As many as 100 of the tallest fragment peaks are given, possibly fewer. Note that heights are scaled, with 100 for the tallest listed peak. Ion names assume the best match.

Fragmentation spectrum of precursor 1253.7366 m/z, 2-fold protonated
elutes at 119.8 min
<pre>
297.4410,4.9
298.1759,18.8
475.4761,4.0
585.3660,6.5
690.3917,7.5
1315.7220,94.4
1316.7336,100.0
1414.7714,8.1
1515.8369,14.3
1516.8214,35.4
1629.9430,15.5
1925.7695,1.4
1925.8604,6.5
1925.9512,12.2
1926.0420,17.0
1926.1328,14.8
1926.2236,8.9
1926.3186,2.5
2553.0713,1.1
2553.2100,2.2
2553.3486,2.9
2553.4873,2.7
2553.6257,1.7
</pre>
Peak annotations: 1316.7336: y12 iso1; 1315.7220: y12; 298.1759: PLS internal; 1926.1328: y18; 1515.8369: y14; 585.3660: y5
Matches:
1. GILPLSPSLLTVPSSAQIFPLSLR - 60%
Neutral mass: 2505.459 Da

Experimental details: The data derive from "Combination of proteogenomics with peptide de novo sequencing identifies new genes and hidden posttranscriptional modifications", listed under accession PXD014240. The origin of the sample is Sordaria macrospora. Conditions of this sample: strain: R19027 (wild type); genotype: wild type; genome: PRJNA391581; material: mycelium; time: 7 days; medium: BMM liquid medium; method: trypsin digestion, pH 8. Protease: trypsin.